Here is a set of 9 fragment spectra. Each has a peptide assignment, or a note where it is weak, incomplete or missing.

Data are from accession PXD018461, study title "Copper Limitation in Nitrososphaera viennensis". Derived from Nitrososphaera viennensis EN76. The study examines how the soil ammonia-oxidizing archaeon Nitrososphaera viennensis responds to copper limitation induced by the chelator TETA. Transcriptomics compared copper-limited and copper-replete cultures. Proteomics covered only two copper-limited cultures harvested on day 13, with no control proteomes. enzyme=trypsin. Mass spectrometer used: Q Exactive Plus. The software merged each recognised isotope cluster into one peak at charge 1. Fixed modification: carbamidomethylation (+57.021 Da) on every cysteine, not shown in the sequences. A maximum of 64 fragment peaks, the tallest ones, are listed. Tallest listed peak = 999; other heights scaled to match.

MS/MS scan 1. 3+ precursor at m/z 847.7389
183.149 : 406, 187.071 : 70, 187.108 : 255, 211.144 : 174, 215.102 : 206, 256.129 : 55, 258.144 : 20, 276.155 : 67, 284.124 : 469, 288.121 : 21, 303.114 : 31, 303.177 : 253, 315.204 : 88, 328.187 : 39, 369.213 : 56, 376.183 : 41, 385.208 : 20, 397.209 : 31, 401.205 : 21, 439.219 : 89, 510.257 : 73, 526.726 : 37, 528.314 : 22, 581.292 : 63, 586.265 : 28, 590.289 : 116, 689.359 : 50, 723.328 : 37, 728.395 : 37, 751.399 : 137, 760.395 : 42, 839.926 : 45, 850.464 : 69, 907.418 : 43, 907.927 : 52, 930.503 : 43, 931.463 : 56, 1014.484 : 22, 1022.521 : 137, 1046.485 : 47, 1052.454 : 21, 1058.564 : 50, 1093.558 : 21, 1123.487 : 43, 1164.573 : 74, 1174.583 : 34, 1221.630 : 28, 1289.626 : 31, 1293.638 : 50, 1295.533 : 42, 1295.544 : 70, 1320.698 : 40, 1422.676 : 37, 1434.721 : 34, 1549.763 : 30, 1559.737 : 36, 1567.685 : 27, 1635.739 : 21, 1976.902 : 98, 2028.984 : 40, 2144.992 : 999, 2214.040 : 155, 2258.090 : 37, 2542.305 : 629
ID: not identified

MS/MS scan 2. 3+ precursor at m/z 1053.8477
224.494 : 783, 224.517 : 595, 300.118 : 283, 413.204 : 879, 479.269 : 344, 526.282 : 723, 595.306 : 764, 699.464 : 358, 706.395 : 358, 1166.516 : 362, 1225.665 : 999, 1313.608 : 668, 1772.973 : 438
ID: EGAGPLAQMIIITHDADIFEDSEVDAVFR, probability 60%
Peak labels: 706.395 -> y6; 1166.516 -> y10; 1313.608 -> y11

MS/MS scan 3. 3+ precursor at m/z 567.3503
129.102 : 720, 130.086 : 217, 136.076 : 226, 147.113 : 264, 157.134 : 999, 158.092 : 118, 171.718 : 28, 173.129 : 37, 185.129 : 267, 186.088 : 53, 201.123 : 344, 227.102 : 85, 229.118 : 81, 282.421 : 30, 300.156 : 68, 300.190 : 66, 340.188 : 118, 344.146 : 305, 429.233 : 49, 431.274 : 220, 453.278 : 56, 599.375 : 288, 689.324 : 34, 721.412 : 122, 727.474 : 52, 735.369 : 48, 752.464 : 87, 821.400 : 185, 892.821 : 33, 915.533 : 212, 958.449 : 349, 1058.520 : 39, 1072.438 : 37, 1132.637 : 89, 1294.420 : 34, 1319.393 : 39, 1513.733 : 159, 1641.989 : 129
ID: not identified

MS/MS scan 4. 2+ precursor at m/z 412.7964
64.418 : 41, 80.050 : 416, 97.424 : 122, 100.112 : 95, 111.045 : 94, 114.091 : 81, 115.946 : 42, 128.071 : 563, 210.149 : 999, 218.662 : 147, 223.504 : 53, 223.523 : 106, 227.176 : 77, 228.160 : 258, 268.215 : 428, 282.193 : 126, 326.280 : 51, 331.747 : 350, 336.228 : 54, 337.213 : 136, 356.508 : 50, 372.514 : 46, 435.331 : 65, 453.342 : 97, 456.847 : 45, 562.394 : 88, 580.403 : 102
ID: unassigned

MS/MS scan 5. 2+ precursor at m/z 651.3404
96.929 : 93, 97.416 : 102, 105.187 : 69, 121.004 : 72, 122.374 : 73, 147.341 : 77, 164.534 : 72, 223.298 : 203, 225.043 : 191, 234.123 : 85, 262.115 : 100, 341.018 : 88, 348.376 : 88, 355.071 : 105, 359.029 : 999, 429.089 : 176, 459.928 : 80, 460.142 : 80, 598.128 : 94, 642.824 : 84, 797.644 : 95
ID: NFVGDKYFRR, probability 40%
Peak labels: 234.123 -> a2; 262.115 -> b2; 642.824 -> prec-NH3++

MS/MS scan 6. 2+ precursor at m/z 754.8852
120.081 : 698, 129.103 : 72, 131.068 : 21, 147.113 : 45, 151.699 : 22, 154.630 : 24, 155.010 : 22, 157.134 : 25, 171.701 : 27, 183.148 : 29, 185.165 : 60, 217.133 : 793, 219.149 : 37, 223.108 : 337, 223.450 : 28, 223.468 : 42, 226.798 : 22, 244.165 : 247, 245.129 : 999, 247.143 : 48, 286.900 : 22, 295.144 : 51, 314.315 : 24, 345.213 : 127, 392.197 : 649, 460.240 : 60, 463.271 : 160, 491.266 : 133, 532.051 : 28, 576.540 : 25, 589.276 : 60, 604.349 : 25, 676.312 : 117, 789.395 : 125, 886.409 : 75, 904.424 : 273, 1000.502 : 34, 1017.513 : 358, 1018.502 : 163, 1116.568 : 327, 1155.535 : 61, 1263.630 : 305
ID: EESKSSMKVSATPK, probability 35%
Peak labels: 129.103 -> y1-H2O; 147.113 -> y1; 244.165 -> y2; 345.213 -> y3

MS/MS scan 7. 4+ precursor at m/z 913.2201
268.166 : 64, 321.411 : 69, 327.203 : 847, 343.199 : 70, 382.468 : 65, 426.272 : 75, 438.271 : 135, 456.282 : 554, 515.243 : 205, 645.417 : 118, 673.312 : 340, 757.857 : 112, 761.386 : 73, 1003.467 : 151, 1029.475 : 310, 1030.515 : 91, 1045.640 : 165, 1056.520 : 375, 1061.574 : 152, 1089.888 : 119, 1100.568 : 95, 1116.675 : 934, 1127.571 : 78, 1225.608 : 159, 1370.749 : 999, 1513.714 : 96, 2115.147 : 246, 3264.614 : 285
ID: DVGIIFDTAVHDIDTAMFLFDARPNVVFARAGR, probability 60%
Peak labels: 438.271 -> y8++; 1061.574 -> y19-NH3++; 1127.571 -> y20++

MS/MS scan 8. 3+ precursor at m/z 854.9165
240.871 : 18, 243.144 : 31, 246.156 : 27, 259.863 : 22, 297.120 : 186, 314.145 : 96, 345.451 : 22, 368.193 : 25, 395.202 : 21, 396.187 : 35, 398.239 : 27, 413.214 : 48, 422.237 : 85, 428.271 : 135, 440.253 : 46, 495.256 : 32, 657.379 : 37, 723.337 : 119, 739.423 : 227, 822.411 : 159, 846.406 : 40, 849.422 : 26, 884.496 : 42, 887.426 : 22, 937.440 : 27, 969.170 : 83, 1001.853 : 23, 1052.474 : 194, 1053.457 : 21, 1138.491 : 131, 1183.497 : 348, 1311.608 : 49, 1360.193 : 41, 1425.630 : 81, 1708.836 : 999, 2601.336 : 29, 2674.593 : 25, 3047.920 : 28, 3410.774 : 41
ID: not identified

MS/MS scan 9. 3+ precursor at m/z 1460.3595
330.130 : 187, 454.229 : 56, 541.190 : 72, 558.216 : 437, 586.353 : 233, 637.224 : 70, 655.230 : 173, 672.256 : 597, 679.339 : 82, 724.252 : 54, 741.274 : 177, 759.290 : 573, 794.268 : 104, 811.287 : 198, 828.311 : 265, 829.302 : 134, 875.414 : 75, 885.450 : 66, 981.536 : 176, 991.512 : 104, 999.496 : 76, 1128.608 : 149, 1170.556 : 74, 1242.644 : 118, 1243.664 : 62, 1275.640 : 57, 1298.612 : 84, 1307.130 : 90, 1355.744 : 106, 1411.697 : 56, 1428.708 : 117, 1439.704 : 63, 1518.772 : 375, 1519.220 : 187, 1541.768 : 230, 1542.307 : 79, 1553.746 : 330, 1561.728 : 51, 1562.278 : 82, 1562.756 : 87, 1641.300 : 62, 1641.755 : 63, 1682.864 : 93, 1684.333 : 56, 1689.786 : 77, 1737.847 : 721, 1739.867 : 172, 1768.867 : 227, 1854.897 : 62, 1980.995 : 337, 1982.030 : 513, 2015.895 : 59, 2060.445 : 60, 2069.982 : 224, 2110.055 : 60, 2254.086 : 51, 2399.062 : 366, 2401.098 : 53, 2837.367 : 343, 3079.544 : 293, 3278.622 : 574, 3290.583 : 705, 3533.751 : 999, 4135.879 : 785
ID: (ac)-SAENNNSSPASPTPQPHQQQQQPTTYYLNFTFFKVDPK, probability 90%
Peak labels: 330.130 -> b3; 454.229 -> int(PASPT); 541.190 -> b5-NH3; 558.216 -> b5; 586.353 -> y5; 655.230 -> b6-NH3; 672.256 -> b6; 741.274 -> b7-H2O; 759.290 -> b7; 828.311 -> b8-H2O; 829.302 -> b8-NH3; 981.536 -> y8; 1128.608 -> y9; 1242.644 -> y10; 1355.744 -> y11; 1980.995 -> y16; 2399.062 -> b22; 2837.367 -> y23-H2O; 3278.622 -> y27; 3533.751 -> y30; 4135.879 -> b36